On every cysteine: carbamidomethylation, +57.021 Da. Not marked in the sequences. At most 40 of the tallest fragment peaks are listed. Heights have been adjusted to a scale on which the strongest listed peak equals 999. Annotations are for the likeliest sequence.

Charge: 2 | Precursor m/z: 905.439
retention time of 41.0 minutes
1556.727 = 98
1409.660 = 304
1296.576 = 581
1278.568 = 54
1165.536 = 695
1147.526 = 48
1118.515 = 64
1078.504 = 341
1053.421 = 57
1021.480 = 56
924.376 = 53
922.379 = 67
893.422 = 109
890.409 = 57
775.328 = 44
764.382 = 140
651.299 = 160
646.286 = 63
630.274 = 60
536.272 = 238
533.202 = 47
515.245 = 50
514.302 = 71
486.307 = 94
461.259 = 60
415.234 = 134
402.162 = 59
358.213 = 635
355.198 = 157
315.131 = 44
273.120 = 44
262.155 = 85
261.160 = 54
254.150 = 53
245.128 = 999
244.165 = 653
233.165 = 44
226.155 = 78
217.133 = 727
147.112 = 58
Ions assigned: y1 147.112, internal-PF-CO 217.133, a3 226.155, internal-FL-CO 233.165, y2 244.165, internal-PF 245.128, b3 254.150, internal-FL 261.160, internal-SGQ 273.120, internal-GQE 315.131, y3-H2O 355.198, internal-PFL 358.213, internal-SGQE 402.162, a5 486.307, b5 514.302, y4 536.272, y5 651.299, y6 764.382, y7 893.422, y8 1021.480, y9 1078.504, y10-H2O 1147.526, y10 1165.536, y11-H2O 1278.568, y11 1296.576, y12 1409.660, y13 1556.727
Match: GVPFLMSGQEIDYEPK (99%)
Modified residues: none
Elemental formula: C82H124N18O26S
Theoretical neutral mass: 1808.8655 Da
Matched intensity: 89%
Source protein: Candidate alpha glycosidase Glycoside hydrolase family 13 (Fjoh_1208, A5FKN4)
Location: 330-345
Taxon: Flavobacterium johnsoniae
Observed mass: 1808.863 Da

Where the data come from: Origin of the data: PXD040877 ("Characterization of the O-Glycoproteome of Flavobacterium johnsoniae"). Sample origin: Flavobacterium johnsoniae UW101. Sample conditions: strain: UW101; extract: SDS-PAGE gel bands, trypsin digest. Proteins were proteolysed with trypsin. The instrument in this experiment was Orbitrap Fusion Lumos.